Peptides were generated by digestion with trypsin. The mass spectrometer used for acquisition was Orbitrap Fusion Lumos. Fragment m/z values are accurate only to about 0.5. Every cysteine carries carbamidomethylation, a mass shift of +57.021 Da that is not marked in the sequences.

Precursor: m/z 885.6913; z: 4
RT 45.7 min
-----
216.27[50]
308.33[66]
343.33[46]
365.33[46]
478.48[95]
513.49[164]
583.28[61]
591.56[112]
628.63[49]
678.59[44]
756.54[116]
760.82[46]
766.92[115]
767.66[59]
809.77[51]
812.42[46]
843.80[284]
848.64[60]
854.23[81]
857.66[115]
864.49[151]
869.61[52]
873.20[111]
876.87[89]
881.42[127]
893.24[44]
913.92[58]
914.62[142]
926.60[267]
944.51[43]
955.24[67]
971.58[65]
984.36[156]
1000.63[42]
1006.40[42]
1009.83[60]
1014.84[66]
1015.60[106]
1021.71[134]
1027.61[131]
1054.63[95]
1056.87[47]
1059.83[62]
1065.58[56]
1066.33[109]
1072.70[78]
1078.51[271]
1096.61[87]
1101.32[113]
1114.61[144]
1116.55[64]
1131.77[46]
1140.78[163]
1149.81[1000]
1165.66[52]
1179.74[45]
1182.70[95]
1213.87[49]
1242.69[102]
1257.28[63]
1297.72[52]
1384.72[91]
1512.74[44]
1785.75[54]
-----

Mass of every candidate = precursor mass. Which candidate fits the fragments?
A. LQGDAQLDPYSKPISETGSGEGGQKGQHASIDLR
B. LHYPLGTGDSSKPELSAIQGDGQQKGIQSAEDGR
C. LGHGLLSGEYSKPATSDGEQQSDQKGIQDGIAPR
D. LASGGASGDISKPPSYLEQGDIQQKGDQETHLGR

Option: C; peptide: LGHGLLSGEYSKPATSDGEQQSDQKGIQDGIAPR. For the b and y ions, the match counts are 3 for A, 5 for B, 38 for C and 10 for D.

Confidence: almost certain
Annotation: 308.33: b3 | 343.33: y3 | 365.33: b4 | 478.48: b5 | 513.49: y5 | 591.56: b6 | 678.59: b7 | 756.54: y7 or b15++ | 766.92: y22+++ | 848.64: b17-H2O++ | 857.66: b17++ | 864.49: b9 | 869.61: y8 | 881.42: prec-H2O++++ | 913.92: y17++ | 926.60: y9 | 1021.71: y29+++ | 1027.61: b10 | 1054.63: y10 | 1065.58: y20++ | 1078.51: b21++ or y31+++ | 1096.61: b11-H2O | 1101.32: y21++ | 1114.61: b11 | 1140.78: y22-H2O++ | 1149.81: y22++ | 1165.66: y11-NH3 | 1179.74: b23++ | 1182.70: y11 | 1213.87: y23++ | 1242.69: b12 | 1257.28: y24++ | 1297.72: y12 | 1384.72: y13 | 1512.74: y14